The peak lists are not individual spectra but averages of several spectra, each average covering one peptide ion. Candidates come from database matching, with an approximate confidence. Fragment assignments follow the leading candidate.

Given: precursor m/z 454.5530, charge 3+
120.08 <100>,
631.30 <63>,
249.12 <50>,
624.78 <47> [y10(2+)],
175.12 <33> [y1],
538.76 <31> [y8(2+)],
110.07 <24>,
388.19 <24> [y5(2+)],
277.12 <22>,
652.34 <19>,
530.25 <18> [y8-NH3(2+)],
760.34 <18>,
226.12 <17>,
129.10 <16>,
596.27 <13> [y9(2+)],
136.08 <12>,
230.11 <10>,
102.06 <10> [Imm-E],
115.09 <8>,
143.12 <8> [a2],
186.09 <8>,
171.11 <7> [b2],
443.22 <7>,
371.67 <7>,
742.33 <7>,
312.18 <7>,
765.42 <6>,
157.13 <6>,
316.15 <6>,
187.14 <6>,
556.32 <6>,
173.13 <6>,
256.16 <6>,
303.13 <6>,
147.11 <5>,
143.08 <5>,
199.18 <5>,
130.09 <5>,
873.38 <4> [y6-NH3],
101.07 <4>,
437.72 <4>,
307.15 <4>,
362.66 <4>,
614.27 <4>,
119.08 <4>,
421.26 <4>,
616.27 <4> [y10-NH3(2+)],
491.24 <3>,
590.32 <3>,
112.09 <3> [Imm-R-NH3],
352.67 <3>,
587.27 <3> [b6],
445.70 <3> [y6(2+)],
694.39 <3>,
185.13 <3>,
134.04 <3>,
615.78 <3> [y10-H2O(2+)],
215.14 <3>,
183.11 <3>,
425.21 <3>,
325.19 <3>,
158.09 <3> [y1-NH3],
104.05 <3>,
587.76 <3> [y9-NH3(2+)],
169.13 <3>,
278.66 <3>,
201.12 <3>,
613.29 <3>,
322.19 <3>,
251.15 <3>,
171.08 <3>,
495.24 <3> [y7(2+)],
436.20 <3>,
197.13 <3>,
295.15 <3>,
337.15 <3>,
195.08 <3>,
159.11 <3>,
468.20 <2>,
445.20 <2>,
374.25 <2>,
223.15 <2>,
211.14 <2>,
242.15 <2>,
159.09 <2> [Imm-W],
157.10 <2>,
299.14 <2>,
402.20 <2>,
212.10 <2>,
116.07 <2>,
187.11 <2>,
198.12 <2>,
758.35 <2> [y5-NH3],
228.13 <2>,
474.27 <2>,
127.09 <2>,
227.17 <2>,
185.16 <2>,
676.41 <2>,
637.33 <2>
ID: LGN[+0.9840]SVDWERER - 99%
Monoisotopic mass: 1360.6371 Da
Bonds covered: 7 of 10
Source protein: Valine--tRNA ligase (valS, P07118)
Protein's organism: Escherichia coli
Order taken from the database: W7-E10

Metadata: Biological source: Escherichia coli. Fragmentation was done with HCD.